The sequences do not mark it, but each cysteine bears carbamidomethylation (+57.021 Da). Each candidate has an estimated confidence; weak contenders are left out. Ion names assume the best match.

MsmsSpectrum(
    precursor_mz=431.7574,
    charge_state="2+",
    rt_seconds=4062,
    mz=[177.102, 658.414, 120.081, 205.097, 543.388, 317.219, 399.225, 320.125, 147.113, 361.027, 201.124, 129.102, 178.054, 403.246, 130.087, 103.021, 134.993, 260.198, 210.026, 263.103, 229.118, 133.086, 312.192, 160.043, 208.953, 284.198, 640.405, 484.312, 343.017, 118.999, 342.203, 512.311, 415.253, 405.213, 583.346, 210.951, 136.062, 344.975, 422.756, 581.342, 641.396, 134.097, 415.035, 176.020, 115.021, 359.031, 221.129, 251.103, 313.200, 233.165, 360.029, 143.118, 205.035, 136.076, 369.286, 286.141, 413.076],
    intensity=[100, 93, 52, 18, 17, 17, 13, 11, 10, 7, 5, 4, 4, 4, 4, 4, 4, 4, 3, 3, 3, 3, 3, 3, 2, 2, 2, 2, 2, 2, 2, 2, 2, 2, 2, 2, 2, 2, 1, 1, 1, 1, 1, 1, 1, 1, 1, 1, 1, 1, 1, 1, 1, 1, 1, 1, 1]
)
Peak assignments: 147.113: y1 +K; 260.198: y2 +I; 317.219: y3 +G; 543.388: y5 +IL; 658.414: y6 +D; 403.246: y7^2+ +F; 205.097: b2 +GF; 320.125: b3 +D; 129.102: y1-H2O; 130.087: y1-NH3; 640.405: y6-H2O; 177.102: a2; 201.124: DI-CO internal; 229.118: DI internal; 263.103: FD internal; 284.198: ILG internal; 342.203: DIL internal; 399.225: DILG internal; 120.081: Imm-F
Peptide candidates:
1. GFDILGIK (confidence 99%)
Mods: none
Chemical formula: C41H67N9O11
Calculated monoisotopic mass: 861.4960 Da
Cleavages seen: 6 of 7
Protein: Arginine--tRNA ligase, cytoplasmic (RARS1, P54136)
Species: Homo sapiens
Order not fixed by the main ion series: none

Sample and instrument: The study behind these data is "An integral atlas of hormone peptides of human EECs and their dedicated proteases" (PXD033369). Sample source (organism): Homo sapiens. Conditions of this sample: genotype: wild type. The protease here was trypsin. Instrument of acquisition: Orbitrap Exploris 480.